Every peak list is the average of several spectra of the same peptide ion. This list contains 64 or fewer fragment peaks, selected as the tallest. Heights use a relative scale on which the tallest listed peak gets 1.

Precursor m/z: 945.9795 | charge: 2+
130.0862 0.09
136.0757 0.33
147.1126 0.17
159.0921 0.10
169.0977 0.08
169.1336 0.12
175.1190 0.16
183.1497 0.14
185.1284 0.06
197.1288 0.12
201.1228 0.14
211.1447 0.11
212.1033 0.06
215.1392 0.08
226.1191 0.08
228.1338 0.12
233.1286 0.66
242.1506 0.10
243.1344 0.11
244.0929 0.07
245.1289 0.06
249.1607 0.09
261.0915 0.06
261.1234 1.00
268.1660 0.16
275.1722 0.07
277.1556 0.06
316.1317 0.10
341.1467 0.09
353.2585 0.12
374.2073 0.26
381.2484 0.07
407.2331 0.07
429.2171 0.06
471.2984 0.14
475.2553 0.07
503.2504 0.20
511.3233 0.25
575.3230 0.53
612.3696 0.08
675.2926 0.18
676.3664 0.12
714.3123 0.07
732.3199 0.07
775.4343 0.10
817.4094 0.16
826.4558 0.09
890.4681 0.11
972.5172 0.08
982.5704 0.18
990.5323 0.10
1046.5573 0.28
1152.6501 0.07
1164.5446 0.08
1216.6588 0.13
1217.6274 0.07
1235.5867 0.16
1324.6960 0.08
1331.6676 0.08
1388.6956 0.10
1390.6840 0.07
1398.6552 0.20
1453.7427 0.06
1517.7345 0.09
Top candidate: PYIEGDGIGVDVTPAM(ox)LK
Conf.: 99%
Mods: oxidation on M16 | Chemical formula: C84H135N19O28S | Calculated mass: 1889.9445 Da | Cleavages seen: 13 of 17 | From protein: Isocitrate dehydrogenase [NADP] (icd, P08200) | Position in protein: 30-47 | Species: Escherichia coli | Order taken from the database: P1-Y2, G9-V10, P14-A15, M16-L17
Explained peaks: 130.0862 = y1-NH3 | 136.0757 = imm. Y | 147.1126 = y1 | 169.0977 = internal PA | 201.1228 = internal VT | 215.1392 = internal IE-CO | 228.1338 = internal GIG | 233.1286 = a2 | 243.1344 = internal IE | 249.1607 = internal YI-CO | 261.1234 = b2 | 277.1556 = internal YI | 316.1317 = internal PAM(ox) | 374.2073 = b3 | 407.2331 = y3 | 429.2171 = internal PAM(ox)L | 475.2553 = a4 | 503.2504 = b4 | 511.3233 = y5-CH4SO | 575.3230 = y5 | 612.3696 = y6-CH4SO | 675.2926 = b6 | 676.3664 = y6 | 714.3123 = b7-H2O | 732.3199 = b7 | 775.4343 = y7 | 826.4558 = y8-CH4SO | 890.4681 = y8 | 972.5172 = y9-NH3 | 1046.5573 = y10 | 1152.6501 = y12-CH4SO | 1216.6588 = y12 | 1324.6960 = y14-CH4SO | 1331.6676 = y13 | 1388.6956 = y14 | 1453.7427 = y15-CH4SO | 1517.7345 = y15

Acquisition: This one is from Escherichia coli. The method of fragmentation was HCD.